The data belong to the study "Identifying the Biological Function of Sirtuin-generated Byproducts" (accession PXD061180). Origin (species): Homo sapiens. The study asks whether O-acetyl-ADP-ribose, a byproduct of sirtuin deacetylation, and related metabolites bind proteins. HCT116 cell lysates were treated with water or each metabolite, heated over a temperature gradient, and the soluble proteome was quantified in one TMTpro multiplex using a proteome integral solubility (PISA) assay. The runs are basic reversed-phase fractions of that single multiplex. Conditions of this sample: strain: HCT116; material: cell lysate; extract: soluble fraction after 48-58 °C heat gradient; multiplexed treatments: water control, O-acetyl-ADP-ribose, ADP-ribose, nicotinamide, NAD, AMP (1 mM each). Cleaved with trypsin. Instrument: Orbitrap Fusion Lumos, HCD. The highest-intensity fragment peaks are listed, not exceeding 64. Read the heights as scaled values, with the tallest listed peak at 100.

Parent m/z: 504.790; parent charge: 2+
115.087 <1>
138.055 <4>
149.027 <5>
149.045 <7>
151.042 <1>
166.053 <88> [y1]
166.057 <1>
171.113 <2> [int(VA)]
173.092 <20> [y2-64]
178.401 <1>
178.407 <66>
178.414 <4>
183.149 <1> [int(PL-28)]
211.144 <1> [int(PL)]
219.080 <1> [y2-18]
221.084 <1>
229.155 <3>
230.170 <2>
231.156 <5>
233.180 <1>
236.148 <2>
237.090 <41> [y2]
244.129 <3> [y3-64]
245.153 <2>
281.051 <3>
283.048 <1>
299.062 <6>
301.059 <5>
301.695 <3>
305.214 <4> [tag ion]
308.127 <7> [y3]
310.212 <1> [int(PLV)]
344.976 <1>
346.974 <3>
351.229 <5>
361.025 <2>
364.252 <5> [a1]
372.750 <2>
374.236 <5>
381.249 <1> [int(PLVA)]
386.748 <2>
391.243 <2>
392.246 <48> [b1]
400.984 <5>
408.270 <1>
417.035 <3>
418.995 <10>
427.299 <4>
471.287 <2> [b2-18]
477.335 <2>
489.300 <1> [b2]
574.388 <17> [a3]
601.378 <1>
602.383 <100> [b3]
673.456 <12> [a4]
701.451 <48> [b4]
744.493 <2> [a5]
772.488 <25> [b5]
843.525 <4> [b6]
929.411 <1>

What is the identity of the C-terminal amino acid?
Methionine (M)

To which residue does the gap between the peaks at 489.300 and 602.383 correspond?
Gap: 113.083 | Match: leucine or isoleucine (L/I) | Residue mass: 113.084

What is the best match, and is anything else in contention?
1) (tmtpro)-SPLVAAM(ox) (0.99)

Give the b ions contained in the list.
b1, b2, b3, b4, b5 and b6.

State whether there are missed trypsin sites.
None present.